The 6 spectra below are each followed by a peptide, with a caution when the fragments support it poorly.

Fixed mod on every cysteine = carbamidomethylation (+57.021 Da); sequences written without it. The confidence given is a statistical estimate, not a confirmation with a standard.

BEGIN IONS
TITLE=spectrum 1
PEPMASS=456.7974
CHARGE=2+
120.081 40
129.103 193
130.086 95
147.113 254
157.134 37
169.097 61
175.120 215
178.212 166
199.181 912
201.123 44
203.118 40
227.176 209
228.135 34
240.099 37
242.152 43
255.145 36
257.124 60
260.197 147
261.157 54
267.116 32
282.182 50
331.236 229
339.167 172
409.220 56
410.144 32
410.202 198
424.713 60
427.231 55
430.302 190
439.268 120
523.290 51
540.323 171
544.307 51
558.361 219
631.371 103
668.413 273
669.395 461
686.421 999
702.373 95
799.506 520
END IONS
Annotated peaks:
147.113,y1 +K
260.197,y2 +I
331.236,y3 +A
430.302,y4 +V
558.361,y5 +Q
686.421,y6 +Q
799.506,y7 +L
227.176,b2 +LL
129.103,y1-H2O
130.086,y1-NH3
669.395,y6-NH3
199.181,a2
228.135,internal QV
242.152,internal LQ
257.124,internal QQ
427.231,internal QQVA
Proposed sequence: LLQQVAIK (99%)

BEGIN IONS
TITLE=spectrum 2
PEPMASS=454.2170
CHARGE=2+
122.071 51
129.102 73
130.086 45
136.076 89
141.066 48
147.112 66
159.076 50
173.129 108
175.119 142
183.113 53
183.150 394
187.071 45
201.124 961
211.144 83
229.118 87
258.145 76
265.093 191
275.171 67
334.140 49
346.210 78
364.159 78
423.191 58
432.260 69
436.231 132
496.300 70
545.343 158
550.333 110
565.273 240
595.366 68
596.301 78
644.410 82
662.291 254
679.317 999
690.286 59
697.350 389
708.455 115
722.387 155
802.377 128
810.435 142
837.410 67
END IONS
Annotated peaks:
175.119,y1 +R
436.231,y3 +NF
565.273,y4 +E
679.317,y5 +N
229.118,b2 +DL
662.291,y5-NH3
201.124,a2
Proposed sequence: DLNENFR (65%)

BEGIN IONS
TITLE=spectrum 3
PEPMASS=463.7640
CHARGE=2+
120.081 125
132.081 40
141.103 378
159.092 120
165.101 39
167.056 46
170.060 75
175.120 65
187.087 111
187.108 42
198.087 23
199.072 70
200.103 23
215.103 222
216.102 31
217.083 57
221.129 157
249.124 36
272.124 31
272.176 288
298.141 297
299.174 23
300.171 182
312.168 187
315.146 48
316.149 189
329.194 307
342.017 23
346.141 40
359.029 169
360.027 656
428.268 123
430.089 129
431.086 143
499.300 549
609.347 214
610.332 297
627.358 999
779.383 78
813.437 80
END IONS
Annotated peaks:
175.120,y1 +R
329.194,y3 +PG
499.300,y5 +AV
627.358,y6 +Q
813.437,y7 +W
300.171,b2 +LW
312.168,y3-NH3
610.332,y6-NH3
272.176,a2
200.103,internal QA
299.174,internal QAV
315.146,internal WQ
159.092,immonium W
Proposed sequence: LWQAVPGR (98%)

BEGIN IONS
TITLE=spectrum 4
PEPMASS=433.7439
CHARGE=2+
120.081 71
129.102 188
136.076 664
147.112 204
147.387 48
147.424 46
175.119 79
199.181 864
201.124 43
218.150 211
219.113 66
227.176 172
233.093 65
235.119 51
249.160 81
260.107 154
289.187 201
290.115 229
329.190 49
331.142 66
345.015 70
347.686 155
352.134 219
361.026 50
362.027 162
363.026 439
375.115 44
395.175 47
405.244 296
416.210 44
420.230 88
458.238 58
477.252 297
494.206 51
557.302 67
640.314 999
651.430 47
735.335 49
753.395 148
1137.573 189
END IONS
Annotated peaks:
147.112,y1 +K
218.150,y2 +A
289.187,y3 +A
420.230,y4 +M
477.252,y5 +G
640.314,y6 +Y
753.395,y7 +L
227.176,b2 +LL
129.102,y1-H2O
201.124,y2-NH3
199.181,a2
260.107,internal GMA
331.142,internal GMAA
352.134,internal YGM
136.076,immonium Y
Proposed sequence: LLYGMAAK (99%)

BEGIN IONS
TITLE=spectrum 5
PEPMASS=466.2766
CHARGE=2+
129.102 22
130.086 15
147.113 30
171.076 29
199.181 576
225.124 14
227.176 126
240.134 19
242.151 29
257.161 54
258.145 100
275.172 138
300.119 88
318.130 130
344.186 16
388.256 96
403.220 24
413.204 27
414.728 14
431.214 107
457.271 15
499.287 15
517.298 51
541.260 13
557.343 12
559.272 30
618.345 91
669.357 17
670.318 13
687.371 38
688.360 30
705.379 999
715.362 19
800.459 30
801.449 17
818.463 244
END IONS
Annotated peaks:
147.113,y1 +K
275.172,y2 +Q
388.256,y3 +I
517.298,y4 +E
618.345,y5 +T
705.379,y6 +S
818.463,y7 +L
227.176,b2 +LL
129.102,y1-H2O
130.086,y1-NH3
257.161,y2-H2O
258.145,y2-NH3
499.287,y4-H2O
687.371,y6-H2O
344.186,y6-H2O++
800.459,y7-H2O
199.181,a2
457.271,p-H2O++
242.151,internal IQ
300.119,internal STE-H2O
318.130,internal STE
431.214,internal LSTE
Proposed sequence: LLSTEIQK (99%)

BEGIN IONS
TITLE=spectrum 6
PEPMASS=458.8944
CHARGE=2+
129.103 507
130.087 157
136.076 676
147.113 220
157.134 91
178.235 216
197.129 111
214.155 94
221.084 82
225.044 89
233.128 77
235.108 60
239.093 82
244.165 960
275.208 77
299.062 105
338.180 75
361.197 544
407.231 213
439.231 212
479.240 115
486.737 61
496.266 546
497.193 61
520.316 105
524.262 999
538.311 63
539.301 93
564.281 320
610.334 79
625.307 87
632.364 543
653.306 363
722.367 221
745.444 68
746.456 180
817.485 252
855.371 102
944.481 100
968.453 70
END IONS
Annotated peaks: no ion series assigned
Proposed sequence: unknown

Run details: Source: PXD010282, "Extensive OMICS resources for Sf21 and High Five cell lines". Species in the dataset: Spodoptera frugiperda and Trichoplusia ni. Sample conditions: strain: High Five; material: cells; extract: tryptic peptides, high pH reversed-phase prefractionated; method: MaxQuant Andromeda peak list, HCD FTMS. The peptides come from proteins digested with trypsin. The software merged each recognised isotope cluster into one peak at charge 1.